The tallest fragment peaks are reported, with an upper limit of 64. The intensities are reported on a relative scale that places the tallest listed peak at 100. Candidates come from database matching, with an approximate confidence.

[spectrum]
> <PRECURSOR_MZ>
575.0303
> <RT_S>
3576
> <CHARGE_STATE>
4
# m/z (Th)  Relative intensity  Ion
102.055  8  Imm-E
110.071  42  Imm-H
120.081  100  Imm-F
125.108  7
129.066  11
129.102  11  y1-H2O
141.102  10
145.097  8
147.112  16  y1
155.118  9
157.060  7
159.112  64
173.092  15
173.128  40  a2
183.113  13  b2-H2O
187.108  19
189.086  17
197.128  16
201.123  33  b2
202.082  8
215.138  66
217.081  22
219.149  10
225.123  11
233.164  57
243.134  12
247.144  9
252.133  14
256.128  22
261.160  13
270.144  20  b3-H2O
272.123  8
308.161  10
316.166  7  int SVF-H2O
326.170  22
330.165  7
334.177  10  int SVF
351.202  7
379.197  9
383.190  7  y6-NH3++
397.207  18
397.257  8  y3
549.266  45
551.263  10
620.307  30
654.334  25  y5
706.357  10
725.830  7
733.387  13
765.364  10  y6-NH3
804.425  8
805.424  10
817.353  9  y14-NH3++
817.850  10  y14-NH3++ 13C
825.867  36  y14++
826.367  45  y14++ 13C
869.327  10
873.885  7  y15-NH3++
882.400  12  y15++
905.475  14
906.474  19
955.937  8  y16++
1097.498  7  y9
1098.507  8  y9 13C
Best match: LSSVFISNTNHAEDQPC[Carbamidomethyl]HLK (highly likely, 90%)
Formula: C98H153N29O33S; Bond coverage: 8 of 19; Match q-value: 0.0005

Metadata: enzyme=trypsin. The peptide ions were fragmented by HCD; the mass spectrometer was Q Exactive.